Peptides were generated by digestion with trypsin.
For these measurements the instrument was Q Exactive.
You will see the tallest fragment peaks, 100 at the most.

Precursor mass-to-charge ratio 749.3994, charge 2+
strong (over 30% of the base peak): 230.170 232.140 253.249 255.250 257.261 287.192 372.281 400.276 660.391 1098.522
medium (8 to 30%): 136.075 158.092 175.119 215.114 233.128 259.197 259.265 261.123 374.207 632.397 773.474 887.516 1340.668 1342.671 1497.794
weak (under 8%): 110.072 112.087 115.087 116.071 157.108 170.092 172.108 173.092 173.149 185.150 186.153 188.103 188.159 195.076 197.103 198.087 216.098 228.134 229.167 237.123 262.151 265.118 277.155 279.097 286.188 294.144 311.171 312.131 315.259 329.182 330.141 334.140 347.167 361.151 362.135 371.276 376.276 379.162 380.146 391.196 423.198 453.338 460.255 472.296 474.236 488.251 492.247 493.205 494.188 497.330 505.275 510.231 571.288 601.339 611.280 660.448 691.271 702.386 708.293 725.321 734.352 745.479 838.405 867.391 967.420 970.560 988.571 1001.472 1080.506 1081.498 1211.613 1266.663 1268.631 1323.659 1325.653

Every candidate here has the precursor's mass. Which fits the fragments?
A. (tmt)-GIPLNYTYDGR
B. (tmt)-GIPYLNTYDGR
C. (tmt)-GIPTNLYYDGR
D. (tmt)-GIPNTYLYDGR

Result: B, (tmt)-GIPYLNTYDGR. Tally of matched b and y ions: 15 for A, 18 for B, 13 for C and 13 for D.

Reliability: confident
Peak identities:
- 175.119: y1 +R
- 232.140: y2 +G
- 347.167: y3 +D
- 510.231: y4 +Y
- 611.280: y5 +T
- 725.321: y6 +N
- 838.405: y7 +L
- 1001.472: y8 +Y
- 1098.522: y9 +P
- 1211.613: y10 +I
- 287.192: b1 +(tmt)-G
- 400.276: b2 +I
- 497.330: b3 +P
- 660.391: b4 +Y
- 773.474: b5 +L
- 887.516: b6 +N
- 988.571: b7 +T
- 1266.663: b9 +YD
- 157.108: y1-18
- 158.092: y1-17
- 215.114: y2-17
- 330.141: y3-17
- 493.205: y4-17
- 708.293: y6-17
- 1080.506: y9-18
- 1081.498: y9-17
- 970.560: b7-18
- 259.197: a1
- 372.281: a2
- 632.397: a4
- 745.479: a5
- 1497.794: parent
- 188.103: int. NT-28
- 198.087: int. NT-18
- 216.098: int. NT
- 228.134: int. LN
- 233.128: int. PY-28
- 237.123: int. TY-28
- 261.123: int. PY
- 265.118: int. TY
- 277.155: int. YL
- 279.097: int. YD
- 311.171: int. LNT-18
- 329.182: int. LNT
- 361.151: int. NTY-18
- 362.135: int. TYD-18
- 374.207: int. IPY
- 379.162: int. NTY
- 380.146: int. TYD
- 391.196: int. YLN
- 488.251: int. PYLN
- 492.247: int. YLNT
- 494.188: int. NTYD
- 112.087: immonium R-17
- 136.075: immonium Y
- 230.170: tag ion